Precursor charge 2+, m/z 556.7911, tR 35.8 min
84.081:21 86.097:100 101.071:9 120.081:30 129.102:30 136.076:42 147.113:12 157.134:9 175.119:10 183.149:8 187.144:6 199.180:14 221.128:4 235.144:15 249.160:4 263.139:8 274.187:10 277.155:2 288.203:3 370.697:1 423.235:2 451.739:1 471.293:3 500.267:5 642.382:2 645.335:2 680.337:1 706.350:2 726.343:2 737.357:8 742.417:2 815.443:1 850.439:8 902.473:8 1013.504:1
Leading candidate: VYLGAADTFR - 0.99
Modifications: none | Calculated monoisotopic mass: 1111.5662 Da | Observed mass: 1111.568 Da
Assignments: 175.119 -> y1, 423.235 -> y3, 680.337 -> y6, 737.357 -> y7, 850.439 -> y8, 1013.504 -> y9, 263.139 -> b2, 235.144 -> a2, 249.160 -> int. YL-CO, 277.155 -> int. YL, 86.097 -> immonium L/I, 120.081 -> immonium F, 136.076 -> immonium Y

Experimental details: Enzyme: trypsin. Measurements were performed with Q Exactive HF as the instrument.